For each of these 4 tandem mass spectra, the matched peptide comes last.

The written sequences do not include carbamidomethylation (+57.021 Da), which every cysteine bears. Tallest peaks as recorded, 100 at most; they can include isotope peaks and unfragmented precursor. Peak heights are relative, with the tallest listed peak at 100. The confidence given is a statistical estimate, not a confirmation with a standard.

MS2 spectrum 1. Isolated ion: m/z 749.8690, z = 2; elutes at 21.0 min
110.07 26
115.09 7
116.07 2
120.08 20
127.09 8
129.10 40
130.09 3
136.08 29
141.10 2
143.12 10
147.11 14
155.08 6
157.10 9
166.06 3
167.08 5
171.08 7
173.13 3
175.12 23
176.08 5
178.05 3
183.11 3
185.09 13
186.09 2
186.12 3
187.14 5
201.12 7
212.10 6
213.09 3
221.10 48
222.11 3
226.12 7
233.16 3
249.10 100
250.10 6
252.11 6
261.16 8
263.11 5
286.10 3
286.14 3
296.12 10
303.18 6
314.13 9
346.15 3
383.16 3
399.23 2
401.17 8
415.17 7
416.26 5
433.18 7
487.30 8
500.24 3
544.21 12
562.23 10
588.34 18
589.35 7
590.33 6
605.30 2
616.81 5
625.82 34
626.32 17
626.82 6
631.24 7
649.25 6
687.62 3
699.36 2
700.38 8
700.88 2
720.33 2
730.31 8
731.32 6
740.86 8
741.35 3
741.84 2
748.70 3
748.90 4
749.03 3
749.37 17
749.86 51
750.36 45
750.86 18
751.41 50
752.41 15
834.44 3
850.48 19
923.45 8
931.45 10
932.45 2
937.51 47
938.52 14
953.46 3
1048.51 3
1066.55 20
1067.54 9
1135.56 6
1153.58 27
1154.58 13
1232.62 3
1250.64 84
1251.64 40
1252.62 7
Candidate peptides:
1) (-17.03)-QHPSESVYTALQR, probability 0.99
Annotation: 110.07 = imm(H), 136.08 = imm(Y), 157.10 = int. PS-CO, 167.08 = int. PS-H2O, 175.12 = y1, 185.09 = int. PS, 221.10 = a2, 222.11 = a2 13C, 249.10 = b2, 250.10 = b2 13C, 296.12 = int. PSE-H2O, 303.18 = y2, 314.13 = int. PSE, 346.15 = b3, 399.23 = y3-NH3, 401.17 = int. PSES, 415.17 = b4-H2O, 416.26 = y3, 433.18 = b4, 487.30 = y4, 500.24 = int. PSESV, 544.21 = b5-H2O, 562.23 = b5, 588.34 = y5, 589.35 = y5 13C, 616.81 = y11-H2O(2+), 625.82 = y11(2+), 626.32 = y11(2+) 13C, 626.82 = y11(2+) 13C2, 631.24 = b6-H2O, 649.25 = b6, 730.31 = b7-H2O, 731.32 = b7-H2O 13C, 740.86 = prec-H2O(2+), 741.35 = prec-H2O(2+) 13C, 749.86 = prec(2+), 750.36 = prec(2+) 13C, 750.86 = prec(2+) 13C2, 850.48 = y7, 937.51 = y8, 1066.55 = y9, 1153.58 = y10, 1154.58 = y10 13C, 1232.62 = y11-H2O, 1250.64 = y11, 1251.64 = y11 13C

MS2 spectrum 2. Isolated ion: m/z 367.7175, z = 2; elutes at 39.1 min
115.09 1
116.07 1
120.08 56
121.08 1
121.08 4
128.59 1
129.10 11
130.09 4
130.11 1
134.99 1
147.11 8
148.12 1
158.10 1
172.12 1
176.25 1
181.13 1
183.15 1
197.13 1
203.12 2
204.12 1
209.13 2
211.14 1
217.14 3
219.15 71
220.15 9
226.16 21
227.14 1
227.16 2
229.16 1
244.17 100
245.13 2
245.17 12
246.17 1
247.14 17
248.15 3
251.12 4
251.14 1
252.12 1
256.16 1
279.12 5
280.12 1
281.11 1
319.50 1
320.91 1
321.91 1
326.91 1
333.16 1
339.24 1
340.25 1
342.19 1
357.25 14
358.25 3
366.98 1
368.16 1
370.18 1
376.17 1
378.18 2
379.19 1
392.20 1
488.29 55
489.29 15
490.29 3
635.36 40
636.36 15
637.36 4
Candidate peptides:
1) VFMLPK, probability 0.99
Annotation: 120.08 = imm(F), 121.08 = imm(F) 13C, 129.10 = y1-H2O, 130.09 = y1-NH3, 130.11 = y1-H2O 13C, 147.11 = y1, 148.12 = y1 13C, 183.15 = int. LP-CO, 211.14 = int. LP, 217.14 = int. ML-CO, 219.15 = a2, 220.15 = a2 13C, 226.16 = y2-H2O, 227.14 = y2-NH3, 227.16 = y2-H2O 13C, 244.17 = y2, 245.13 = int. ML, 245.17 = y2 13C, 246.17 = y2 13C2, 247.14 = b2, 248.15 = b2 13C, 251.12 = int. FM-CO, 252.12 = int. FM-CO 13C, 279.12 = int. FM, 280.12 = int. FM 13C, 339.24 = y3-H2O, 342.19 = int. MLP, 357.25 = y3, 358.25 = y3 13C, 378.18 = b3, 379.19 = b3 13C, 392.20 = int. FML, 488.29 = y4, 489.29 = y4 13C, 490.29 = y4 13C2, 635.36 = y5, 636.36 = y5 13C, 637.36 = y5 13C2

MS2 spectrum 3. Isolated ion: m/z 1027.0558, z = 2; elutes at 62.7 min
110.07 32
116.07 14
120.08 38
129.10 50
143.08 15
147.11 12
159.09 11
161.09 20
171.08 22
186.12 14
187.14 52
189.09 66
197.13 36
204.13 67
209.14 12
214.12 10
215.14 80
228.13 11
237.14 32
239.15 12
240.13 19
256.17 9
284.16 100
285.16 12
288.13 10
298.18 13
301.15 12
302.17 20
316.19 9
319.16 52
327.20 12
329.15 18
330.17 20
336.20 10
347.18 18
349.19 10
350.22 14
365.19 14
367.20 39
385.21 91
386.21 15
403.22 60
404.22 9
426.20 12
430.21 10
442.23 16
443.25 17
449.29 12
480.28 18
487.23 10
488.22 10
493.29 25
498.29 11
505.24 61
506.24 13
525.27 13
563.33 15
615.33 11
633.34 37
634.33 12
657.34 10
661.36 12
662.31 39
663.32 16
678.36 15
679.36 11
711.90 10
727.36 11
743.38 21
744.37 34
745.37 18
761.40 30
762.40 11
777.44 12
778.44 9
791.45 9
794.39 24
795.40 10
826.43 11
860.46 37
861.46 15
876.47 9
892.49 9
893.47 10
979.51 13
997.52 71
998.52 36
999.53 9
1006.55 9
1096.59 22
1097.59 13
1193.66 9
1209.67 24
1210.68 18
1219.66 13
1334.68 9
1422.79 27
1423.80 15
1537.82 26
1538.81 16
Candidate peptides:
1) STITLDGGVLVHVQKWDGK, probability 0.99
Annotation: 110.07 = imm(H), 129.10 = y1-H2O, 147.11 = y1, 159.09 = imm(W), 161.09 = a2, 171.08 = b2-H2O, 186.12 = y2-H2O, 187.14 = int. TI-CO, 189.09 = b2, 197.13 = int. TI-H2O, 204.13 = y2, 209.14 = int. VH-CO, 214.12 = int. GGV, 215.14 = int. TI, 228.13 = int. VQ, 237.14 = int. VH, 284.16 = b3-H2O, 285.16 = b3-H2O 13C, 298.18 = int. TIT-H2O, 301.15 = y3-H2O, 302.17 = b3, 316.19 = int. TIT, 319.16 = y3, 327.20 = int. GGVL, 329.15 = int. DGGV, 330.17 = int. TLD, 336.20 = int. VHV, 350.22 = int. LVH, 365.19 = int. HVQ, 385.21 = b4-H2O, 386.21 = b4-H2O 13C, 403.22 = b4, 404.22 = b4 13C, 430.21 = int. KWD, 449.29 = int. VLVH, 487.23 = y4-H2O, 488.22 = y4-NH3, 493.29 = int. HVQK, 498.29 = b5-H2O, 505.24 = y4, 506.24 = y4 13C, 615.33 = y5-H2O, 633.34 = y5, 711.90 = y13(2+), 727.36 = b8-H2O, 743.38 = y6-H2O, 744.37 = y6-NH3, 745.37 = y6-NH3 13C, 761.40 = y6, 762.40 = y6 13C, 826.43 = b9-H2O, 860.46 = y7, 861.46 = y7 13C, 876.47 = y16(2+), 979.51 = y8-H2O, 997.52 = y8, 998.52 = y8 13C, 999.53 = y8 13C2, 1096.59 = y9, 1097.59 = y9 13C, 1193.66 = b12, 1209.67 = y10, 1210.68 = y10 13C, 1422.79 = y13, 1423.80 = y13 13C, 1537.82 = y14, 1538.81 = y14 13C

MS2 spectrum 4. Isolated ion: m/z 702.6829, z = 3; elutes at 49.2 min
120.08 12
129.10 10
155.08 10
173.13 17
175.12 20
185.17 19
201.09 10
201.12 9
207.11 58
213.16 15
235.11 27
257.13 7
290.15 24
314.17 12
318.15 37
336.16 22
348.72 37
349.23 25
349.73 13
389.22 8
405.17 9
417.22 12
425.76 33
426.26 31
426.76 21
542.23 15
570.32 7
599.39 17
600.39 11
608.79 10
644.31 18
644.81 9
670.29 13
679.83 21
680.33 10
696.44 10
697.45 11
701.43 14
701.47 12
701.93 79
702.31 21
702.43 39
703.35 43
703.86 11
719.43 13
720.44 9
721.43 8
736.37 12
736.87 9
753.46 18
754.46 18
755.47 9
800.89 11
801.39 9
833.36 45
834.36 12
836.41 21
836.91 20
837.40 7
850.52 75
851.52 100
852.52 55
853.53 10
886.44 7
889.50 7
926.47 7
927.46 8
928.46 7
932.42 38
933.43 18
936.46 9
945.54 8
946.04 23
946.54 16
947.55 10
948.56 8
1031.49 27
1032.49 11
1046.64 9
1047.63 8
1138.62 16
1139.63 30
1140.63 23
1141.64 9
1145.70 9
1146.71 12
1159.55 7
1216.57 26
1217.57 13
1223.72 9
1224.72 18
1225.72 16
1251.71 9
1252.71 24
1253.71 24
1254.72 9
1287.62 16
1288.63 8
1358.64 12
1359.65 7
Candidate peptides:
1) SFTVAELAAGQVVYQHDDR, probability 0.99
Annotation: 120.08 = imm(F), 173.13 = int. TV-CO, 175.12 = y1, 201.09 = int. AE, 201.12 = int. TV, 207.11 = a2, 235.11 = b2, 257.13 = int. AGQ, 290.15 = y2, 314.17 = int. AEL, 318.15 = b3-H2O, 336.16 = b3, 405.17 = y3, 417.22 = b4-H2O, 542.23 = y4, 608.79 = y10(2+), 644.31 = y11(2+), 644.81 = y11(2+) 13C, 670.29 = y5, 679.83 = y12(2+), 680.33 = y12(2+) 13C, 736.37 = y13(2+), 736.87 = y13(2+) 13C, 800.89 = y14(2+), 801.39 = y14(2+) 13C, 833.36 = y6, 834.36 = y6 13C, 836.41 = y15(2+), 836.91 = y15(2+) 13C, 837.40 = y15(2+) 13C2, 927.46 = y17-H2O(2+), 932.42 = y7, 933.43 = y7 13C, 936.46 = y17(2+), 1031.49 = y8, 1032.49 = y8 13C, 1159.55 = y9, 1216.57 = y10, 1217.57 = y10 13C, 1287.62 = y11, 1288.63 = y11 13C, 1358.64 = y12, 1359.65 = y12 13C

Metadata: Organism(s): Homo sapiens. Enzyme: trypsin. Frag. method: HCD.